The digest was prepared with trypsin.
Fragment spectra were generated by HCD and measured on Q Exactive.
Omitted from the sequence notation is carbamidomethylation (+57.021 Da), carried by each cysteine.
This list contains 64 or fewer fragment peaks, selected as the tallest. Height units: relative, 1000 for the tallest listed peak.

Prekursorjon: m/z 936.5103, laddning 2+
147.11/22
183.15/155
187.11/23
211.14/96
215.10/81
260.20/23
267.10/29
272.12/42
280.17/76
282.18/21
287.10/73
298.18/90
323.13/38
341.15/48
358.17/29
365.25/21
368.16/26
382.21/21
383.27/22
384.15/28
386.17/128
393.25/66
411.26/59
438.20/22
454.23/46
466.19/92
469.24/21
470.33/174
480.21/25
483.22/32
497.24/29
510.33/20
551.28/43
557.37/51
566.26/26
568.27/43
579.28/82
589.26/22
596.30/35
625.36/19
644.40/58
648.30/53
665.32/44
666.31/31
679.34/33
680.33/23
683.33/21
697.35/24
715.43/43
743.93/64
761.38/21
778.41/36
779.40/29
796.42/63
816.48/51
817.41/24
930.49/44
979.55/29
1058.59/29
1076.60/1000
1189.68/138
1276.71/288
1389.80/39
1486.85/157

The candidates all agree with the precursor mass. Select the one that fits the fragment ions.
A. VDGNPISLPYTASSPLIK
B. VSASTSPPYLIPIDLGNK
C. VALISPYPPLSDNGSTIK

Answer: A
How many b and y ions does each candidate match? 21 for A, 2 for B and 2 for C.

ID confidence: near certain
Interpreted peaks: 1076.60 is y10, 1276.71 is y12, 470.33 is y4, 1486.85 is y14, 183.15 is internal PI-CO, 1189.68 is y11, 386.17 is b4, 211.14 is internal PI, 466.19 is b5-NH3, 298.18 is internal PIS, 579.28 is b6-NH3, 215.10 is b2, 280.17 is internal PIS-H2O, 287.10 is internal DGN, 743.93 is y14^2, 796.42 is b8, 411.26 is internal PISL, 644.40 is y6, 816.48 is y8, 557.37 is y5, 665.32 is b7-H2O, 715.43 is y7, 272.12 is b3, 1389.80 is y13, 778.41 is b8-H2O, 596.30 is b6, 483.22 is b5, 666.31 is b7-NH3, 979.55 is y9, 1058.59 is y10-H2O, 779.40 is b8-NH3, 358.17 is a4, 384.15 is internal DGNP, 368.16 is b4-H2O, 260.20 is y2, 187.11 is a2, 147.11 is y1, 683.33 is b7, 382.21 is internal GNPI